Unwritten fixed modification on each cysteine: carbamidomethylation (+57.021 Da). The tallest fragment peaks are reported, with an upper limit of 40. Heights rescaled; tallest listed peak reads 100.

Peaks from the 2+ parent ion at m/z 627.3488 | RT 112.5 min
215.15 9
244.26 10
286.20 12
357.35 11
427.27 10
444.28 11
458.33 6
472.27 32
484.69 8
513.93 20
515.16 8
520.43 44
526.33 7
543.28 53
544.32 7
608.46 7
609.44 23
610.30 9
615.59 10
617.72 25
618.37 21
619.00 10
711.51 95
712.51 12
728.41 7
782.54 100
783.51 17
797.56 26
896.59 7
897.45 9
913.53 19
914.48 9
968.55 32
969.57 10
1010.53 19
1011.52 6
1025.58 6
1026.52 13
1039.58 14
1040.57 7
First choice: DVAWAPSIGLPK - confident
Modifications: none
Calculated monoisotopic mass: 1252.6816 Da
Intensity explained: 72%
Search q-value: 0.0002
Precursor neutral mass: 1252.683 Da
Residues whose order the peaks leave open: D1-V2, P6-G9, P11-K12
Peak annotations: 215.15 -> b(2) | 244.26 -> y(2) | 286.20 -> b(3) | 357.35 -> y(3) | 444.28 -> a(4) | 472.27 -> b(4) | 484.69 -> y(9) 2+ | 520.43 -> y(10) 2+ | 526.33 -> b(5)-NH3 | 543.28 -> b(5) | 544.32 -> b(5) 13C | 618.37 -> prec-H2O 2+ | 711.51 -> y(7) | 712.51 -> y(7) 13C | 782.54 -> y(8) | 783.51 -> y(8) 13C | 897.45 -> b(9) | 968.55 -> y(9) | 969.57 -> y(9) 13C | 1010.53 -> b(10) | 1011.52 -> b(10) 13C | 1039.58 -> y(10) | 1040.57 -> y(10) 13C

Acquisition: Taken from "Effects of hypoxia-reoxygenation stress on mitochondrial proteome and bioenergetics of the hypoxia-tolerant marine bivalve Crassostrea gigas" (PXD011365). Sample source (organism): Magallana gigas. Experimental condition: material: gill mitochondria; extract: phosphoprotein-enriched mitochondrial proteins. Protease used: trypsin. Ions fragmented via CID. The fragment scans are low resolution (about ±0.5 m/z).